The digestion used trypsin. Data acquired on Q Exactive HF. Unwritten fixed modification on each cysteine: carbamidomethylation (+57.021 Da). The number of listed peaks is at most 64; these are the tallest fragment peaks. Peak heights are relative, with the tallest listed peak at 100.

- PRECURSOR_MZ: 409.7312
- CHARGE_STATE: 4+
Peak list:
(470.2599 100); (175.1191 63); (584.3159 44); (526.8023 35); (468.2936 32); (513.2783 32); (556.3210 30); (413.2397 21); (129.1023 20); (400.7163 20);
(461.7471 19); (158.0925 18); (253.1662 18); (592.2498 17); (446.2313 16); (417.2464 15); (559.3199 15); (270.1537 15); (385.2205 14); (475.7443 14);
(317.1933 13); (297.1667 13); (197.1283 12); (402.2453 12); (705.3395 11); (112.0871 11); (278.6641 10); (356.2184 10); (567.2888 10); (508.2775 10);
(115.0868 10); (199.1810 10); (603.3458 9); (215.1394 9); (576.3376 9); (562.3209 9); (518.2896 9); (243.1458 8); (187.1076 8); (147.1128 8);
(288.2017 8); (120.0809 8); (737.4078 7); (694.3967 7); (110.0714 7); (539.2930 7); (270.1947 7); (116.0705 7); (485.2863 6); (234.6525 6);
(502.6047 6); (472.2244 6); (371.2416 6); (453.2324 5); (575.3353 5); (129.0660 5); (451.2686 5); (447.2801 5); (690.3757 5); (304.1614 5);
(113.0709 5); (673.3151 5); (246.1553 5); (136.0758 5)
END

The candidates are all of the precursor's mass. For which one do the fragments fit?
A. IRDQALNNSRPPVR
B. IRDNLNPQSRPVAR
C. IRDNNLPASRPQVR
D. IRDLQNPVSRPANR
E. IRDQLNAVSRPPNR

Candidate A. b and y ions matched in the spectrum: 14 for A, 5 for B, 5 for C, 4 for D and 7 for E.

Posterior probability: 99%
Peaks accounted for:
175.12 y1
371.24 y3
468.29 y4
234.65 y4^2+
356.22 y6^2+
413.24 y7^2+
470.26 y8^2+
526.80 y9^2+
562.32 y10^2+
508.28 y13^3+
270.19 b2
385.22 b3
513.28 b4
584.32 b5
158.09 y1-NH3
451.27 y4-NH3
694.40 y6-NH3
461.75 y8-NH3^2+
518.29 y9-NH3^2+
253.17 b2-NH3
567.29 b5-NH3
485.29 a4
556.32 a5
197.13 internal PV
472.22 internal NNSR
112.09 immonium R-NH3